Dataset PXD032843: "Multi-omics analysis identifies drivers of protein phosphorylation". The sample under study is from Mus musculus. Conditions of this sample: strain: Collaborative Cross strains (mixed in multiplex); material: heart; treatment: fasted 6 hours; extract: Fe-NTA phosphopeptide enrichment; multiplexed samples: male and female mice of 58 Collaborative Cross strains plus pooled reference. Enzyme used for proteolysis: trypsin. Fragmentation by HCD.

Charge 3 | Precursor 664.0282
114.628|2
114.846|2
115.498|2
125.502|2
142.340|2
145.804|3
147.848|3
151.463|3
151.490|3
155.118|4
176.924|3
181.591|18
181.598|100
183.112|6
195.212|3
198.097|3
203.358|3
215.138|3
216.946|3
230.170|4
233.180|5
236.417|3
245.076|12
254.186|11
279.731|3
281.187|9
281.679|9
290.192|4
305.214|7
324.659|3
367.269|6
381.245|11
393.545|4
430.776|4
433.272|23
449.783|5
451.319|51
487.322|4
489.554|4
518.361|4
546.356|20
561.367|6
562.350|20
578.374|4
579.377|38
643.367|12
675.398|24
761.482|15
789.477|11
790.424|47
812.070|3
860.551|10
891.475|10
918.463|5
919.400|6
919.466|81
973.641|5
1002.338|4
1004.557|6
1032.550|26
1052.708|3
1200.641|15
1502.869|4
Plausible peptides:
1. (tmtpro)-QLEDELVS(ph)LQK(tmtpro) [almost certain]
Modifications: a TMTpro tag on the N-terminus, phosphorylation on S8 and a TMTpro tag on K11
Precursor mass error: -2.7 ppm
Matched intensity: 60%
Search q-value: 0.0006
Protein match: Tropomyosin alpha-1 chain (Tpm1, P58771)
Residues: 38-48
Taxon: Mus musculus
Neutral mass: 1989.063 Da
Annotation: 919.466 b5, 451.319 y1, 790.424 b4, 579.377 y2, 1032.550 b6, 675.398 b3, 433.272 b1, 546.356 b2, 562.350 y2-NH3, 761.482 y4-H3PO4, 245.076 internal-ED, 381.245 y4-H3PO4²⁺, 860.551 y5-H3PO4, 891.475 a5, 281.679 y2-NH3²⁺, 305.214 whole tag, 561.367 y2-H2O, 1004.557 a6, 973.641 y6-H3PO4, 518.361 a2, 487.322 y6-H3PO4²⁺, 430.776 y5-H3PO4²⁺, 290.192 y2²⁺